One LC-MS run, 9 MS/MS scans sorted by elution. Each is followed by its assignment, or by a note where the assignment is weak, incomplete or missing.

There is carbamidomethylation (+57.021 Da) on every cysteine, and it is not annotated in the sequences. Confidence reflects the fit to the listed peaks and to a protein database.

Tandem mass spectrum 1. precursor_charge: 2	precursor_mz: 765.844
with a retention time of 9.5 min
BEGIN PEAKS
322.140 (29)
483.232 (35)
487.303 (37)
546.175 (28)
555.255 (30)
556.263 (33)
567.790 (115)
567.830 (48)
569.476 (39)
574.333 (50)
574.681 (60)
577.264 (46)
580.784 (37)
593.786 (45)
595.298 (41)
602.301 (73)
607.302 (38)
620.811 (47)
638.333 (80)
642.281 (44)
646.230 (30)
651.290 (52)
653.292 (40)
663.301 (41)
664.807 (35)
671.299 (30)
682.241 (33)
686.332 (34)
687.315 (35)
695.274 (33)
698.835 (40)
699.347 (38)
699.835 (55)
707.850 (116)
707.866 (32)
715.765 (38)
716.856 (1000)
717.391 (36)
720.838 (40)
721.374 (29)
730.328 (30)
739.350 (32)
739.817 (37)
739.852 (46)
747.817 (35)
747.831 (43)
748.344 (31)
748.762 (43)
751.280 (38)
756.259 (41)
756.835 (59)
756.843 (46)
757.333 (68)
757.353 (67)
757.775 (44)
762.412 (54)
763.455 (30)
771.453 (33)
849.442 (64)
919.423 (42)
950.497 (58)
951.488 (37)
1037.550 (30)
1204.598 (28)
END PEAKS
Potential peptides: {"ASAS(ph)PSTSSTSSRPK": 0.98}
PTMs: phosphorylation on S4
Ion assignments:
* 487.303 = y4
* 567.790 = y11^2+
* 574.333 = y5
* 602.301 = y12-H3PO4^2+
* 642.281 = y12-H2O^2+
* 651.290 = y12^2+
* 671.299 = b8-H3PO4
* 682.241 = b7
* 716.856 = precursor-H3PO4^2+
* 730.328 = y14^2+
* 751.280 = b8-H2O
* 756.835 = precursor-H2O^2+
* 757.333 = precursor-NH3^2+
* 762.412 = y7
* 849.442 = y8
* 950.497 = y9

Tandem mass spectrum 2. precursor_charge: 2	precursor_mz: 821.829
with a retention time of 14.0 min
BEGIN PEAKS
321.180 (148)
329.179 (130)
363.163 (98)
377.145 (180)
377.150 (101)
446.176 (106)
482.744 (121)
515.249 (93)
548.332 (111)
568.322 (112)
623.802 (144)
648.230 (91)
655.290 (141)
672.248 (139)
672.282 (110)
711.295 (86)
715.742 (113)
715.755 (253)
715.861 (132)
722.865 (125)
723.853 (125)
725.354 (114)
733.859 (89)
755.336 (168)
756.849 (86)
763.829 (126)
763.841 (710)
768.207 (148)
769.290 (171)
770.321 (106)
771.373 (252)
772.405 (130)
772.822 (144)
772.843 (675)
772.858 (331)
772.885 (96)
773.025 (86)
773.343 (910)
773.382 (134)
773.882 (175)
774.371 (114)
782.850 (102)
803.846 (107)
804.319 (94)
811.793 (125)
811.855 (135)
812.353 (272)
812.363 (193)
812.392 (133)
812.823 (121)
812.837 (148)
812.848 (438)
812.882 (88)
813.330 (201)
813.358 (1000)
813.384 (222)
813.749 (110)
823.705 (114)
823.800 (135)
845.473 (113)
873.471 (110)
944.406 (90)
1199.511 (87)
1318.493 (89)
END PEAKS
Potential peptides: not identified

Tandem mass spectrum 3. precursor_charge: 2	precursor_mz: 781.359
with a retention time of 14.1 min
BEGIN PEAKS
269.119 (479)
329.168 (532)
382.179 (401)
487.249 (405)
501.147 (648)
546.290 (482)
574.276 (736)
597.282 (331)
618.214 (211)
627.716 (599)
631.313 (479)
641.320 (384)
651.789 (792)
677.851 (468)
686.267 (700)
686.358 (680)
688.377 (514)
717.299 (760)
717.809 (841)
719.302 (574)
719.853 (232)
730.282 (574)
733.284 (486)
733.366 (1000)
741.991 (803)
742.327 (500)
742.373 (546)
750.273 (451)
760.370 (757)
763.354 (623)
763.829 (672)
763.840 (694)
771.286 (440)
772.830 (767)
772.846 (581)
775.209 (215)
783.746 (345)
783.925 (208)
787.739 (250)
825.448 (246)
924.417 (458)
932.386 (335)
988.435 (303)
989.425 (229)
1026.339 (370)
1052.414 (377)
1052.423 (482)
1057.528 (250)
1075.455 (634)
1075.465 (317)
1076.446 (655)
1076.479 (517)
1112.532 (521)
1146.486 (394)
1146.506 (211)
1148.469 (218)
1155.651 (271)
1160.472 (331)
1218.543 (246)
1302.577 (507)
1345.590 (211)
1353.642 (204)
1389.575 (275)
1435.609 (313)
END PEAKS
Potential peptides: {"KDTAASGY(ph)GTQNIR": 0.99}
PTMs: phosphorylation on Y8
Ion assignments:
* 487.249 = b5
* 546.290 = a6
* 574.276 = b6
* 631.313 = b7
* 688.377 = y6
* 717.299 = y13^2+
* 772.846 = precursor-NH3^2+
* 988.435 = y8
* 1075.455 = y9
* 1146.486 = y10
* 1160.472 = b11

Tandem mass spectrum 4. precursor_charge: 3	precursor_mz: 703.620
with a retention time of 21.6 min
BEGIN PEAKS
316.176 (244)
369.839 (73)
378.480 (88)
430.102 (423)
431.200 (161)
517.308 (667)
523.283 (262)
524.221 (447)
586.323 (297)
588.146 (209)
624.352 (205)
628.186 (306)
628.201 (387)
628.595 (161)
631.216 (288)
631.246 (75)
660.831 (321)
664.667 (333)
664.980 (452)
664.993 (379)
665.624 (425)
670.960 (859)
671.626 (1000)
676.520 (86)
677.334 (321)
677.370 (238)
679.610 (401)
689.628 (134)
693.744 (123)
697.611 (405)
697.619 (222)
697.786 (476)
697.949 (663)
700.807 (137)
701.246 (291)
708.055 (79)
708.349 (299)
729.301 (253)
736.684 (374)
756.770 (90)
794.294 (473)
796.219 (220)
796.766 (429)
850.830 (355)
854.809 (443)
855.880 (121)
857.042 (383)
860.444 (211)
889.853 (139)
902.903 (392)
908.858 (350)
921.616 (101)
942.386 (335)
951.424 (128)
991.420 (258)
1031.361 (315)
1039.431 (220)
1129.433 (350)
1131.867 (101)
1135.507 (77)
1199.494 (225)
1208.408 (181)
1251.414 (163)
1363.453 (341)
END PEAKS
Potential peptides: {"RHDIDAY(ph)Y(ph)THCLAASR": 0.85}
PTMs: phosphorylation on Y7 and phosphorylation on Y8
Ion assignments:
* 430.102 = internal DAY(ph)
* 517.308 = y5
* 670.960 = precursor-H3PO4^3+
* 677.334 = y6
* 697.611 = precursor-H2O^3+
* 697.949 = precursor-NH3^3+
* 701.246 = y10^2+
* 708.349 = b6
* 794.294 = y12^2+
* 796.766 = b11^2+
* 850.830 = y13^2+

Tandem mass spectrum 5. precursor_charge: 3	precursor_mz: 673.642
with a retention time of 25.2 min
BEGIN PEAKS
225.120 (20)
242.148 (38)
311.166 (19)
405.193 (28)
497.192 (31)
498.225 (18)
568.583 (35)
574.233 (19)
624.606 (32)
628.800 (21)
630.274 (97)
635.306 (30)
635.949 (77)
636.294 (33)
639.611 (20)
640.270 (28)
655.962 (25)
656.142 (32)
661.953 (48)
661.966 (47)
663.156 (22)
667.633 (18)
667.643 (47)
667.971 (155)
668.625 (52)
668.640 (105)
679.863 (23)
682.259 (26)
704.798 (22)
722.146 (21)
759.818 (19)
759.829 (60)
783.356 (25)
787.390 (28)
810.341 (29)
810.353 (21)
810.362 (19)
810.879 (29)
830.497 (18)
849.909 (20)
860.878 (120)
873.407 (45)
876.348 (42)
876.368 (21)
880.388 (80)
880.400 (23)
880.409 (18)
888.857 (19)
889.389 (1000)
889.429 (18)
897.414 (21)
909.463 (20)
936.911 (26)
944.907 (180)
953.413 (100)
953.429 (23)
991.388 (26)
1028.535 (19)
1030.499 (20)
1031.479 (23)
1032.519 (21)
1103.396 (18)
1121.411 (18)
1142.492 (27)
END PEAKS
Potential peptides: {"LQGTTIREEDEY(ph)SELR": 0.90}
PTMs: phosphorylation on Y12
Ion assignments:
* 225.120 = b2-NH3
* 242.148 = b2
* 635.949 = y15^3+
* 667.633 = precursor-H2O^3+
* 667.971 = precursor-NH3^3+
* 759.829 = y11^2+
* 810.353 = y12^2+
* 860.878 = y13^2+
* 876.348 = y6
* 880.388 = y14-H2O^2+
* 889.389 = y14^2+
* 944.907 = y15-NH3^2+
* 953.413 = y15^2+
* 991.388 = y7
* 1028.535 = b9
* 1103.396 = y8-NH3

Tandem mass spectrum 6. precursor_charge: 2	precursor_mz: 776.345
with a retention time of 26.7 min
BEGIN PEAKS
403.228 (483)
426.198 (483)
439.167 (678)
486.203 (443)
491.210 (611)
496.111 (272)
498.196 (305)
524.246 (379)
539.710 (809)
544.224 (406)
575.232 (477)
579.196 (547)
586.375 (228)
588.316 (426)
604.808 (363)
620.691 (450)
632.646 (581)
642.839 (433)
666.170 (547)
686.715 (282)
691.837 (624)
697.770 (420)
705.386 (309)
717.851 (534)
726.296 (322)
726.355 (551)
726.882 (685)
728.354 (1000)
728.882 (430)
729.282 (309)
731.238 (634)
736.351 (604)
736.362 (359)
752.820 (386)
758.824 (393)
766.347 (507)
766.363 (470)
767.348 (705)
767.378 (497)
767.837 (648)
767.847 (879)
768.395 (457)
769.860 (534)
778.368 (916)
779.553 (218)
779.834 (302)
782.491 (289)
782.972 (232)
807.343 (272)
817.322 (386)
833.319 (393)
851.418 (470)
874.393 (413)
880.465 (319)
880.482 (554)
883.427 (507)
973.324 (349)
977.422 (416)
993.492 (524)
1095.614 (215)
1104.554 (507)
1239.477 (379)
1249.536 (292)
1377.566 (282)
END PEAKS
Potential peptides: {"GRVYNY(ph)MNAVER": 0.65, "GRVY(ph)NYMNAVER": 0.30}
The doubt is over which residue is modified.
Ion assignments (top candidate):
* 403.228 = y3
* 539.710 = b8^2+
* 575.232 = b9^2+
* 588.316 = y5
* 767.348 = precursor-H2O^2+
* 767.837 = precursor-NH3^2+
* 767.847 = precursor-H2O^2+ isotope
* 833.319 = b6
* 1239.477 = y9
* 1377.566 = b11

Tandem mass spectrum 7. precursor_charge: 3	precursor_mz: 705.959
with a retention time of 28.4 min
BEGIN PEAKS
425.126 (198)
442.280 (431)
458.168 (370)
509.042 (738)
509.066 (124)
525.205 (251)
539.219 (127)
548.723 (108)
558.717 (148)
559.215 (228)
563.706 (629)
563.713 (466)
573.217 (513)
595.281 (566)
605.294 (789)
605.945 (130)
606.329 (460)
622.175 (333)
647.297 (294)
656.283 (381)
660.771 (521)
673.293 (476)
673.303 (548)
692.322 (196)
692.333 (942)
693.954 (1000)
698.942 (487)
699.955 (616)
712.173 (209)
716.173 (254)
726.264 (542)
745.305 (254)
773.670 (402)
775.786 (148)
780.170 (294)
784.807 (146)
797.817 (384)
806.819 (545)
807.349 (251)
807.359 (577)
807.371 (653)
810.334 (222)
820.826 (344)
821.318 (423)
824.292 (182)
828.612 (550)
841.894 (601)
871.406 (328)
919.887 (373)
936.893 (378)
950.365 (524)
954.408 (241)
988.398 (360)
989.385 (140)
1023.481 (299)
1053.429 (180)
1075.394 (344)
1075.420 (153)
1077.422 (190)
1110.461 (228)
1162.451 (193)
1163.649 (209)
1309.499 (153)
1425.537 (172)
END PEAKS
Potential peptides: {"DQEKPY(ph)FSSFDSGASTNR": 0.90}
PTMs: phosphorylation on Y6
Ion assignments:
* 573.217 = b9-NH3^2+
* 605.294 = y6
* 673.303 = precursor-H3PO4^3+
* 692.333 = y7
* 699.955 = precursor-H2O^3+
* 775.786 = b13-H2O^2+
* 784.807 = b13^2+
* 807.359 = y8
* 824.292 = b6-NH3
* 936.893 = y16^2+
* 988.398 = b7
* 1075.420 = b8
* 1110.461 = y11-H2O
* 1162.451 = b9
* 1309.499 = b10

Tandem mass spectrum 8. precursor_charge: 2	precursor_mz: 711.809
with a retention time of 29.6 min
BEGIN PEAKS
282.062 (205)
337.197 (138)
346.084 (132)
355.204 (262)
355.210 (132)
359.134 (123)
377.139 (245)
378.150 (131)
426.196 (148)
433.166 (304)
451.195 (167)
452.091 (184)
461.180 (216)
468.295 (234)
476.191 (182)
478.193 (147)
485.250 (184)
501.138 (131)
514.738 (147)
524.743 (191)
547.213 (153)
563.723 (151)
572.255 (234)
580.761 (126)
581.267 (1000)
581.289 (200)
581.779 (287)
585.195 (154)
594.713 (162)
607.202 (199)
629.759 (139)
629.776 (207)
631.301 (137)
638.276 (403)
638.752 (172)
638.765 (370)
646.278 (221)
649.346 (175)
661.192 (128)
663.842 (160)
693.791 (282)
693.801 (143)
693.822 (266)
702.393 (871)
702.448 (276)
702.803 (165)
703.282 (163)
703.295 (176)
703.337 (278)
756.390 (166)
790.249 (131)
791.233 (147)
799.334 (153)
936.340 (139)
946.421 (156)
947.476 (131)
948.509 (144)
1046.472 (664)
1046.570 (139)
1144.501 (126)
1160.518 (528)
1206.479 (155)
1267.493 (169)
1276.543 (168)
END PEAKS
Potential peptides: {"FDNTY(ph)SFIHAK": 0.99}
PTMs: phosphorylation on Y5
Ion assignments:
* 337.197 = y3-H2O
* 355.210 = y3
* 359.134 = b3-H2O
* 377.139 = b3
* 468.295 = y4
* 478.193 = b4
* 485.250 = internal SFIH
* 514.738 = y8-H2O^2+
* 572.255 = y9-NH3^2+
* 580.761 = y9^2+
* 629.759 = b10-H2O^2+
* 638.276 = y10^2+
* 638.752 = b10^2+
* 702.393 = y6
* 702.803 = precursor-H2O^2+
* 703.295 = precursor-NH3^2+
* 790.249 = b6-H2O
* 791.233 = b6-NH3
* 1046.472 = y8
* 1160.518 = y9

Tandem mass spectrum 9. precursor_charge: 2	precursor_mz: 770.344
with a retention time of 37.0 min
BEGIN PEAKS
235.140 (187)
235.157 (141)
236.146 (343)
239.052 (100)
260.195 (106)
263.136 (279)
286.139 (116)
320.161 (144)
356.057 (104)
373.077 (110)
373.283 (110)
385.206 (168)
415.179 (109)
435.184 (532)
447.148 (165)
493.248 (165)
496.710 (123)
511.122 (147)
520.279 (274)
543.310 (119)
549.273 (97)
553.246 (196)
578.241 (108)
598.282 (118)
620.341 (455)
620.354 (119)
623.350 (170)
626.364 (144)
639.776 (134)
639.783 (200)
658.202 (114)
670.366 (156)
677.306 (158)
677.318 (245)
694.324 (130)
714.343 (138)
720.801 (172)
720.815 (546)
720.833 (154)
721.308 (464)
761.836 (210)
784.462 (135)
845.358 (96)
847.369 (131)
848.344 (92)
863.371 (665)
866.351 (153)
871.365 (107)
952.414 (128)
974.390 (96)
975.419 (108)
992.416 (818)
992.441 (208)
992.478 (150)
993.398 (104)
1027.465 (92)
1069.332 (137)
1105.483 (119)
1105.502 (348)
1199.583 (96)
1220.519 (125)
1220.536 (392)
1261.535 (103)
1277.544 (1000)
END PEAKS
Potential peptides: {"VYGDIEY(ph)CSIIK": 0.99}
PTMs: phosphorylation on Y7
Ion assignments:
* 235.140 = a2
* 260.195 = y2
* 263.136 = b2
* 286.139 = internal GDI
* 320.161 = b3
* 373.077 = internal EY(ph)
* 373.283 = y3
* 415.179 = internal GDIE
* 435.184 = b4
* 496.710 = y7^2+
* 553.246 = y8^2+
* 620.341 = y5
* 677.318 = b6
* 720.815 = y11^2+
* 761.836 = precursor-NH3^2+
* 845.358 = y6-H2O
* 863.371 = y6
* 974.390 = y7-H2O
* 992.416 = y7
* 1105.502 = y8
* 1220.519 = y9
* 1277.544 = y10

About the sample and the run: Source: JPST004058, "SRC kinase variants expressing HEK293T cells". Organism of origin: Homo sapiens. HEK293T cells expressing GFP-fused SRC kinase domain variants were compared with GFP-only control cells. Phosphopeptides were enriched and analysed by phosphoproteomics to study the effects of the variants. Enzyme used for proteolysis: trypsin.